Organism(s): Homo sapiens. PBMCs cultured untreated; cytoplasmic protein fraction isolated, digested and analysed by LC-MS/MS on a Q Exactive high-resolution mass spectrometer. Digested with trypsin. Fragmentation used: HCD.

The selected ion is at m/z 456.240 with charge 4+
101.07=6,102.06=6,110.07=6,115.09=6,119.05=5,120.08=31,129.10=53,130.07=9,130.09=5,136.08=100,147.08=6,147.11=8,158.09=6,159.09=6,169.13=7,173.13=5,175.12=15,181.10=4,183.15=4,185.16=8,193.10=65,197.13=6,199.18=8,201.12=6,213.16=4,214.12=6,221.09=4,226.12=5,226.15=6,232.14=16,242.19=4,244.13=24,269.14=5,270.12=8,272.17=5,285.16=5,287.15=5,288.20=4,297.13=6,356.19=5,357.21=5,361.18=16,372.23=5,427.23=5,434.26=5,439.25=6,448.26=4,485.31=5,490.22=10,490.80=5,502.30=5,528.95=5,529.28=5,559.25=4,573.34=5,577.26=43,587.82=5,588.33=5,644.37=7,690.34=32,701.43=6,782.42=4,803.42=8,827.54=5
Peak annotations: 136.08 (imm(Y)); 193.10 (a2); 577.26 (y5); 690.34 (y6); 244.13 (internal KD); 361.18 (y3); 232.14 (y2); 175.12 (y1); 490.22 (y4); 803.42 (y7); 644.37 (y11^2+); 102.06 (imm(E)); 101.07 (imm(Q)); 159.09 (imm(W)); 158.09 (y1-NH3); 201.12 (internal LS); 357.21 (internal LKD); 173.13 (internal LS-CO); 587.82 (y10^2+); 242.19 (internal LK); 559.25 (y5-H2O); 221.09 (b2); 181.10 (y3^2+)
Proposed sequence: GYQWLKDKILSEEGR (prob. 0.90)
Chemical formula: C82H128N22O25; Bond coverage: 10 of 14; Protein: Voltage-gated potassium channel subunit beta-2 (KCNAB2, Q13303); Residues: 269-283; Organism: Homo sapiens; Residues the ladder does not order: G1-Y2, Q3-W4, K6-K8